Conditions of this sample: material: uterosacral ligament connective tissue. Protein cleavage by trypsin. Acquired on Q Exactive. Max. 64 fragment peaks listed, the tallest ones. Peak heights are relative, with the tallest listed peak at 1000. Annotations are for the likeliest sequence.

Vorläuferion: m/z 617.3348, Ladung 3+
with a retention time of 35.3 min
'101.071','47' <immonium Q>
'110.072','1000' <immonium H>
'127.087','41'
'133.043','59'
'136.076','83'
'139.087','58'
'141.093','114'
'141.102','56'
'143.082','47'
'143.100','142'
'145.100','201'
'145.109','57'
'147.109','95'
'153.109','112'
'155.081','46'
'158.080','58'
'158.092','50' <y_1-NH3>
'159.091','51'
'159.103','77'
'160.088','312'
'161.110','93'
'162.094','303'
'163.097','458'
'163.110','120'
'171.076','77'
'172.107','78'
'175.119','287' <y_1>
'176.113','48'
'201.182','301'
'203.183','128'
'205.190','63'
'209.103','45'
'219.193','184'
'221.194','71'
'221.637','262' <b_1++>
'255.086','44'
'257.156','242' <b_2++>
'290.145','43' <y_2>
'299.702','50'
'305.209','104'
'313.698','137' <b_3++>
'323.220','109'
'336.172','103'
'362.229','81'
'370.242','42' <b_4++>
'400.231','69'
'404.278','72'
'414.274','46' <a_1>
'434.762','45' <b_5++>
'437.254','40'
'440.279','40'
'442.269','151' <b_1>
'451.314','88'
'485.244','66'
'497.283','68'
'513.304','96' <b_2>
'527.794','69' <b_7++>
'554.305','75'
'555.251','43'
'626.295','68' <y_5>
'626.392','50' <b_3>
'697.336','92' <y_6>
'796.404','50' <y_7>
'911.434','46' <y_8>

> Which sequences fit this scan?
[+304.2054]-HALLEADVAAHQDR 0.99

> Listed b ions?
b1, b2, b3, b4, b5 and b7.

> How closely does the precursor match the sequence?
By calculation the m/z is 617.3322, which means an error of +4.1 ppm.

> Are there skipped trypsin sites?
No site was missed.

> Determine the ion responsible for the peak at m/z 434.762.
That's b_5++ at m/z 434.762, in other words the first 5 residues (HALLE), charge 2+.